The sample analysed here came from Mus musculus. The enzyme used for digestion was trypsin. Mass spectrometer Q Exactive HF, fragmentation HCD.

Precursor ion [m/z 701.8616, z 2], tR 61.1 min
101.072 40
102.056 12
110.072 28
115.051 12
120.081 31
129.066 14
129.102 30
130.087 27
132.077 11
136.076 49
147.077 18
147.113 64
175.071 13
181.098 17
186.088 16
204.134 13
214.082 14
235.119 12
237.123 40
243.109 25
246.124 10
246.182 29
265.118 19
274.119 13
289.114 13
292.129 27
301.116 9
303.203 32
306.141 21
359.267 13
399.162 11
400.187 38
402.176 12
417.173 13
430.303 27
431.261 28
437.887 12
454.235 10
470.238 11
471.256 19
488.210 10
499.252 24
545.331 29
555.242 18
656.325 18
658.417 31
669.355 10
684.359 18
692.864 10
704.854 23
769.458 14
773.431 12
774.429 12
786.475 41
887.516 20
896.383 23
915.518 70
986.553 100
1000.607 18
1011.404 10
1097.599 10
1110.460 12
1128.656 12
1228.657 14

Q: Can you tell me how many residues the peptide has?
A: Number of residues: 14.

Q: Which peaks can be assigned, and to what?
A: 147.11 = y1 +K | 246.18 = y2 +V | 359.27 = y3 +L | 430.30 = y4 +A | 545.33 = y5 +D | 658.42 = y6 +L | 786.48 = y7 +Q | 915.52 = y8 +E | 986.55 = y9 +A | 1228.66 = y12 +GGQ | 175.07 = b2 +SS | 289.11 = b4 +GG | 417.17 = b5 +Q | 488.21 = b6 +A | 129.10 = y1-H2O | 130.09 = y1-NH3 | 214.08 = b3-H2O | 399.16 = b5-H2O | 147.08 = a2 | 692.86 = prec-H2O²⁺ | 115.05 = internal-GG | 186.09 = internal-GQ | 243.11 = internal-GGQ | 101.07 = imm Q | 102.06 = imm E

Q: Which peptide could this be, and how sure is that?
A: SSGGQAEQLDALVK
Probability: 0.99